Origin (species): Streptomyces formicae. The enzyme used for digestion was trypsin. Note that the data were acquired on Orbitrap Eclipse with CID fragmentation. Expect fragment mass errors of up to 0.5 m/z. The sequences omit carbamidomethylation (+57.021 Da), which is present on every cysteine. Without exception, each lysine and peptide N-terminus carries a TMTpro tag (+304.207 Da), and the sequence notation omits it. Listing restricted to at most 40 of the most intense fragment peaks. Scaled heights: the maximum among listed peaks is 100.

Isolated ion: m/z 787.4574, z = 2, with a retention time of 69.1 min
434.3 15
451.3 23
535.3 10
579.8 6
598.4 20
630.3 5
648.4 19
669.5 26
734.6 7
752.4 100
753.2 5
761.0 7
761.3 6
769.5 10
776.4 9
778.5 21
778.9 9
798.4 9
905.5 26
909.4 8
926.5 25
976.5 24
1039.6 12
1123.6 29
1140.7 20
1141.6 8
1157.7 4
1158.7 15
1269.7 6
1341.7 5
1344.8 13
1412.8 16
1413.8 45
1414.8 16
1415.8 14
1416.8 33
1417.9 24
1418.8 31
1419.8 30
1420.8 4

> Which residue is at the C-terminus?
It is lysine (K).

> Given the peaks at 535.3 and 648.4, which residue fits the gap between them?
The distance between the peaks is 113.1, which fits the residue mass of leucine or isoleucine (L/I), 113.1.

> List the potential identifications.
ETIQEAFK
ID confidence: high

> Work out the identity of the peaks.
434.3 -> b1 | 451.3 -> y1 | 535.3 -> b2 | 598.4 -> y2 | 630.3 -> b3-H2O | 648.4 -> b3 | 669.5 -> y3 | 776.4 -> b4 | 778.5 -> prec-H2O^2 | 798.4 -> y4 | 905.5 -> b5 | 926.5 -> y5 | 976.5 -> b6 | 1039.6 -> y6 | 1123.6 -> b7 | 1140.7 -> y7 | 1141.6 -> y7 isotope

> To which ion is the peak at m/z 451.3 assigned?
Identity of m/z 451.3: y1 - the last residue (K), charge 1+.

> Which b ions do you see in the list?
b1, b2, b3, b4, b5, b6 and b7.